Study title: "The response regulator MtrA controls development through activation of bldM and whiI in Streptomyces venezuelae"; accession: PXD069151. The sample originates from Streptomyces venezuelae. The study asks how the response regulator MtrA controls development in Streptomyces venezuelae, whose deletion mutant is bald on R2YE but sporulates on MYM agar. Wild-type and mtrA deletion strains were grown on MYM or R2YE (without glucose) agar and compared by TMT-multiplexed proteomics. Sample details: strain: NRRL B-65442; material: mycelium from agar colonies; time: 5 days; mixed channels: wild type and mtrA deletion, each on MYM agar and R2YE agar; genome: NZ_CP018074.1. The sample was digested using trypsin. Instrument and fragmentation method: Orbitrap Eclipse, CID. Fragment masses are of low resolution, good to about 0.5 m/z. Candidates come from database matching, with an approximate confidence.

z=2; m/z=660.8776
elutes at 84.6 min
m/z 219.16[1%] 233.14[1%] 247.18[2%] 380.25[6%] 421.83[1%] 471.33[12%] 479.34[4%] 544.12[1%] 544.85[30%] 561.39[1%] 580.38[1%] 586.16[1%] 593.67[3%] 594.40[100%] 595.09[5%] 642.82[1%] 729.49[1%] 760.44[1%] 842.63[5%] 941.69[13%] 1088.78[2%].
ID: (+304.21)-ANAPAIVFVD [very likely]
Modifications: a TMTpro tag on the N-terminus; Formula: C55[13C]7H98N12[15N]2O17; Calculated mass: 1319.7410 Da; Precursor mass error: -0.3 ppm; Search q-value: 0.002; Protein's organism: Streptomyces venezuelae; Observed mass: 1319.741 Da
Peak labels: {"y2": 233.14, "y3": 380.25, "b7++": 471.33, "y4": 479.34, "b3": 561.39, "b5": 729.49, "b6": 842.63, "b7": 941.69, "b8": 1088.78}